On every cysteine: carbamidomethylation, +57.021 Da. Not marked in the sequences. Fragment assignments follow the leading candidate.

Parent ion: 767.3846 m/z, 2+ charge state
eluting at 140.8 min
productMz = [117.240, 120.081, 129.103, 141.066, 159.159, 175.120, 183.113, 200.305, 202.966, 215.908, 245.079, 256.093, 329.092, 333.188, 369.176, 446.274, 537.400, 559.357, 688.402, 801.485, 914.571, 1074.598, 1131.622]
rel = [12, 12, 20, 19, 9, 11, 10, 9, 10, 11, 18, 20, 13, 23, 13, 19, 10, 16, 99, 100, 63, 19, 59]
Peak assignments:
175.120  y1 +R
333.188  y3 +AS
446.274  y4 +L
559.357  y5 +I
688.402  y6 +E
801.485  y7 +I
914.571  y8 +L
1074.598  y9 +C
1131.622  y10 +G
141.066  b2-18
256.093  b3-18
245.079  int. DE
Candidate: GTDEGCLIEILASR (confidence 99%)
Molecular formula: C63H108N18O24S
Monoisotopic mass: 1532.7505 Da
Precursor mass error: +2.7 ppm
Share of listed intensity explained: 78%
Cleavages seen: 9 of 13
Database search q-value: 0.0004
Protein's organism: Homo sapiens
Observed mass: 1532.755 Da
Residues whose order the peaks leave open: G1-E4, A12-S13

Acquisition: Species sampled: Homo sapiens. The proteins underwent trypsin digestion. Fragment spectra were generated by HCD and measured on Q Exactive.